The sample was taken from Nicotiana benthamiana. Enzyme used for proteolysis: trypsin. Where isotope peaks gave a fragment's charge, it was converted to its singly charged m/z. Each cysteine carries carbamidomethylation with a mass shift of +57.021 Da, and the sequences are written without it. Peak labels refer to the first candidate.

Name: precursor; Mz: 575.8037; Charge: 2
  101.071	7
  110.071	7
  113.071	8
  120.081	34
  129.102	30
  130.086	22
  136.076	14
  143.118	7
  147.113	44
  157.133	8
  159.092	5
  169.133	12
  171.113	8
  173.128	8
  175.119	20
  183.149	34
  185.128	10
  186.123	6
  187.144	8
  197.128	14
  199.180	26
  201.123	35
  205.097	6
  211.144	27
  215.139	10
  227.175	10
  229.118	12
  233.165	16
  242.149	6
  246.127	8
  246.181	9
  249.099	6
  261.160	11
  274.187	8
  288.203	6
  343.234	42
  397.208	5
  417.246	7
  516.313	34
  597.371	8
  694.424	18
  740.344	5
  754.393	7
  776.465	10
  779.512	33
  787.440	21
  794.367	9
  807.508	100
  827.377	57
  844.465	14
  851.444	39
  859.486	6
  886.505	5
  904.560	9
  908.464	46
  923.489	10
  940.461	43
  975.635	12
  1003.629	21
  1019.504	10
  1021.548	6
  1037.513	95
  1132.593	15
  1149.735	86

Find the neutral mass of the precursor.
Using (m/z − 1.00728) × 2, the mass is 1149.593 Da.

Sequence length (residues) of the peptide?
Peptide length = 10 residues.

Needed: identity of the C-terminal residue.
Lysine, K.

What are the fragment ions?
129.102 [y1-H2O], 130.086 [y1-NH3], 136.076 [immonium Y], 147.113 [y1], 183.149 [a2], 211.144 [b2], 397.208 [y3], 740.344 [y6], 754.393 [b7], 827.377 [y7], 940.461 [y8], 1019.504 [y9-H2O], 1037.513 [y9]

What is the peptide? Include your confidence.
LPLSDLDSYK
P(correct): 99%
Other candidates: n/a

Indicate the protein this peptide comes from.
Uncharacterized protein LOC104237451 (LOC104237451, A0A1U7XGA5, Nicotiana sylvestris), residues 1158 to 1167; the same sequence is also encoded elsewhere (other genes: 2).

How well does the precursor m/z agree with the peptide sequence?
The calculated m/z comes out at 575.8032, for an error of +0.9 ppm.